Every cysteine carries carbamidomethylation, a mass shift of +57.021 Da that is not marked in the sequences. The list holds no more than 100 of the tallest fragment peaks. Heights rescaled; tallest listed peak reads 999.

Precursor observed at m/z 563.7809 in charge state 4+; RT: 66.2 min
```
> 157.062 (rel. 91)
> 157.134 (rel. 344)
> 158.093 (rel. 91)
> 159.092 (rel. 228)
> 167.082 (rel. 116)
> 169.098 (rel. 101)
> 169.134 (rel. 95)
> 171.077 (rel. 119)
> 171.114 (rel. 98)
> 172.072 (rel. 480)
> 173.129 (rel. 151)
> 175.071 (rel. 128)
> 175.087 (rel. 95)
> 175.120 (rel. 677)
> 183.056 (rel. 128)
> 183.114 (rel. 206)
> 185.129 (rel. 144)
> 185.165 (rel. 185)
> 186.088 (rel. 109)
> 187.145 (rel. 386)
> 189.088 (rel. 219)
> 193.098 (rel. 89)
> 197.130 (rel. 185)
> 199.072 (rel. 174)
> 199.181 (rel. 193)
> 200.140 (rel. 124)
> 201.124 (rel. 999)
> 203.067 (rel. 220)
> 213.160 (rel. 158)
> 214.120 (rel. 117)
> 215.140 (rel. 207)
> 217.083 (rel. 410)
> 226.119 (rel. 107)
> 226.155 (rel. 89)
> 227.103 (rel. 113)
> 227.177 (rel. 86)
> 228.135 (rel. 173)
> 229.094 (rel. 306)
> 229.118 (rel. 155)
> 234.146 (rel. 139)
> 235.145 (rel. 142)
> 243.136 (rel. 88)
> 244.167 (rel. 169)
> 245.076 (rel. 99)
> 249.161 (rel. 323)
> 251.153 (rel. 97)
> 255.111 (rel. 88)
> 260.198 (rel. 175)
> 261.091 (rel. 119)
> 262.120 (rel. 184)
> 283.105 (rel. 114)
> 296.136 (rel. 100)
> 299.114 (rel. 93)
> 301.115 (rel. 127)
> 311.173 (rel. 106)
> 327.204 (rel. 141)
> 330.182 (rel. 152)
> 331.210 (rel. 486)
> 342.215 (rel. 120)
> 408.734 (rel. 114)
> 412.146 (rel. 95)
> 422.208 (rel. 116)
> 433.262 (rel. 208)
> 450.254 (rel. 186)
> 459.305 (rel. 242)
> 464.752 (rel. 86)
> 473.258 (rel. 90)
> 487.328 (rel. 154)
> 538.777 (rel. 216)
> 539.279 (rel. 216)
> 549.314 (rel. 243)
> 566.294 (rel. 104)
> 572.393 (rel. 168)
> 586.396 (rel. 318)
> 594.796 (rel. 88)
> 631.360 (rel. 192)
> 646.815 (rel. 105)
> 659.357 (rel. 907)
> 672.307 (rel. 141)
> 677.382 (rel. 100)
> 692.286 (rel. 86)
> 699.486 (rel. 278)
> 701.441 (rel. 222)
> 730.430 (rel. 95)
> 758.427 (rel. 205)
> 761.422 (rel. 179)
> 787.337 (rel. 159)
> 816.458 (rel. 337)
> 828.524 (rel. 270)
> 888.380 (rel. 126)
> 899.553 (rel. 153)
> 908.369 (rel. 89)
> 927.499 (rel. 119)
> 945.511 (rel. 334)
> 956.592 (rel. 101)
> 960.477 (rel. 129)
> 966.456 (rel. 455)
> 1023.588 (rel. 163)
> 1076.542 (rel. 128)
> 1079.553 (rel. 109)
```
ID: YLRPEVSDSEMEDELKGVR
P(correct): 0.99
Other contenders: none found
Mods: none
Calculated mass: 2251.0791 Da
Stretches of unproven order: Y1-R3, P4-E5, S7-D8, S9-E10, G17-V18
Fragment assignments: 175.12 y1 | 331.21 y3 | 459.31 y4 | 572.39 y5 | 701.44 y6 | 816.46 y7 | 408.73 y7(2+) | 945.51 y8 | 473.26 y8(2+) | 1076.54 y9 | 538.78 y9(2+) | 646.82 y11(2+) | 433.26 b3 | 659.36 b5 | 330.18 b5(2+) | 758.43 b6 | 960.48 b8 | 158.09 y1-17 | 342.22 y6-18(2+) | 927.50 y8-18 | 464.75 y8-17(2+) | 594.80 y10-17(2+) | 888.38 b15-18(2+) | 249.16 a2 | 631.36 a5 | 730.43 a6 | 539.28 y9(2+)+i
Likely co-fragmented peptide: NGGAEIVNLLK, 2+, precursor 564.33. Ions: 172.07 b2 | 229.09 b3 | 260.20 y2 | 487.33 y4 | 586.40 y5 | 828.52 y7

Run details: Species in the dataset: Candidatus Kuenenia stuttgartensis and Candidatus Brocadia sapporoensis. Sample conditions: material: enrichment culture biomass. Digestion: trypsin. Instrument: Q Exactive (fragmentation by HCD).